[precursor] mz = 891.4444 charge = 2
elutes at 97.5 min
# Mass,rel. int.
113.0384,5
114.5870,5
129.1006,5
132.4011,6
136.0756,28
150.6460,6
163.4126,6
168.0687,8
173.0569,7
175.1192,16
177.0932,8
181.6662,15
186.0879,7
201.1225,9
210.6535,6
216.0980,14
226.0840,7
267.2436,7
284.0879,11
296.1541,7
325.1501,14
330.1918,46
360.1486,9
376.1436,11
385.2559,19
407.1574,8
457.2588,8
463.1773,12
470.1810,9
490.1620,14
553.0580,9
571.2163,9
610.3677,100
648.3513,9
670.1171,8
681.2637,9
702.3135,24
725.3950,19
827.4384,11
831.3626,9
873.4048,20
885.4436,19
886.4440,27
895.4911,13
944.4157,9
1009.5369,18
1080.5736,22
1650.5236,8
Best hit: [-17.0265]-QIAYNEANGIDPQPLR - 0.99
Mods: cyclisation to pyroglutamate on the N-terminus; Formula: C78H120N22O26; Calculated mass: 1780.8744 Da; Error: -0.1 ppm; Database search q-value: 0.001; Protein: UvrABC system protein B (uvrB, P9WFC7); Position in protein: 597-612
Peak identities:
610.3677	y5
136.0756	Y immonium
702.3135	b6
1080.5736	y10
385.2559	y3
725.3950	y6
1009.5369	y9
175.1192	y1
895.4911	y8
944.4157	b9
407.1574	internal YNE

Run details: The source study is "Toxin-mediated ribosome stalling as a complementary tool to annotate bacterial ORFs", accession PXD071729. Source organism: Mycobacterium tuberculosis H37Rv. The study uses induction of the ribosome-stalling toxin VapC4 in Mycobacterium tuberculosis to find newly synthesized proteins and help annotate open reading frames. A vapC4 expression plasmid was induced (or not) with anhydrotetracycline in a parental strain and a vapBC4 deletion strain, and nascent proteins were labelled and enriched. Digestion protease: trypsin. Data were collected on Orbitrap Eclipse.